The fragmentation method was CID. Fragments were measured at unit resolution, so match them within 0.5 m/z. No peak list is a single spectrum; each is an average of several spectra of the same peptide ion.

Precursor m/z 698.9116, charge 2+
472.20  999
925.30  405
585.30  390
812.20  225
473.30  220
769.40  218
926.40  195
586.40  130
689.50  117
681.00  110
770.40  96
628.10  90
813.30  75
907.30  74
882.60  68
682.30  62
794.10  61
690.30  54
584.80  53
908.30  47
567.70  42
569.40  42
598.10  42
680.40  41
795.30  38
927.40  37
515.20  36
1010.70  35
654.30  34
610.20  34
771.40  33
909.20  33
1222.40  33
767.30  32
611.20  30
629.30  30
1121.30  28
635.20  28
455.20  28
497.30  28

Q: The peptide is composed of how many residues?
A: It contains 13 residues.

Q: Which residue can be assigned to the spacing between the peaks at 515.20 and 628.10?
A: Gap 112.90: leucine or isoleucine (L/I), residue mass 113.08.

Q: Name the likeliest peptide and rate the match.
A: {"IASDQLALLPVTR": "99%"}

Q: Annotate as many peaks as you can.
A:
y(4)-17	455.20
y(4)	472.20
y(4)+i	473.30
b(5)	515.20
y(5)	585.30
y(5)+i	586.40
b(6)-18	610.20
b(6)	628.10
y(6)-18	680.40
b(7)-17	682.30
precursor-18^2	689.50
y(7)	769.40
y(7)+i	770.40
b(8)	812.20
b(8)+i	813.30
y(8)	882.60
b(9)-18	907.30
b(9)	925.30
b(9)+i	926.40
y(9)	1010.70

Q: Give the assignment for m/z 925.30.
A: m/z 925.30 is labelled b(9), which refers to the first 9 residues (IASDQLALL), charge 1+.